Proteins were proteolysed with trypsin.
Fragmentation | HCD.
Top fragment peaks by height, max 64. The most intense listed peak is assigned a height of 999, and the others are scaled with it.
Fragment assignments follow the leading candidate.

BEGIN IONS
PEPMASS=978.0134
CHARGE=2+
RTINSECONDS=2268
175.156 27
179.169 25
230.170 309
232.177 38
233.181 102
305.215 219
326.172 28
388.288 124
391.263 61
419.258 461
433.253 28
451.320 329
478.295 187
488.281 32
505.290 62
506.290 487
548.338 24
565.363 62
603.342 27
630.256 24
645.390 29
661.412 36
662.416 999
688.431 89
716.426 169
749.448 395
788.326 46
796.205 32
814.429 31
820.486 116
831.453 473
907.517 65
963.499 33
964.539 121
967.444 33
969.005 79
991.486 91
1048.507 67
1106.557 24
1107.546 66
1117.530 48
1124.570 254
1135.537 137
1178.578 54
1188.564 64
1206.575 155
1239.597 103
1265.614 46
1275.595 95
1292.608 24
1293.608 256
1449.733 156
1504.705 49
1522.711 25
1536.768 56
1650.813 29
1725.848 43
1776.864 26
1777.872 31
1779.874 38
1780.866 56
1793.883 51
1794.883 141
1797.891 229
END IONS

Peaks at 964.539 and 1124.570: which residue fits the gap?
Between the peaks lies a gap of 160.031, matching cysteine (C) with carbamidomethylation, for which the residue mass is 160.031.

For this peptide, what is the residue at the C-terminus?
The residue is lysine (K).

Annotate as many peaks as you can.
305.215 = intact tag, 326.172 = PLD internal, 391.263 = a1, 419.258 = b1, 451.320 = y1, 478.295 = a2, 488.281 = b2-18, 506.290 = b2, 548.338 = y2-17, 565.363 = y2, 603.342 = b3, 630.256 = PLDC(cam)GS internal, 645.390 = y3-17, 662.416 = y3, 688.431 = a4, 716.426 = b4, 749.448 = y4, 814.429 = b5-17, 820.486 = y5, 831.453 = b5, 907.517 = y6, 964.539 = y7, 969.005 = precursor-18^2, 991.486 = b6, 1048.507 = b7, 1106.557 = y8-18, 1107.546 = y8-17, 1117.530 = b8-18, 1124.570 = y8, 1135.537 = b8, 1178.578 = a9, 1188.564 = b9-18, 1206.575 = b9, 1239.597 = y9, 1265.614 = a10, 1275.595 = b10-18, 1293.608 = b10, 1449.733 = y11, 1504.705 = b12, 1536.768 = y12

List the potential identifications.
(tmtpro)-NSPLDC(cam)GSASPNK(tmtpro) (confidence 0.99)

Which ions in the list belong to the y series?
y1, y2, y3, y4, y5, y6, y7, y8, y9, y11 and y12.

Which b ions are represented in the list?
b1, b2, b3, b4, b5, b6, b7, b8, b9, b10 and b12.

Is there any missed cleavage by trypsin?
There are none.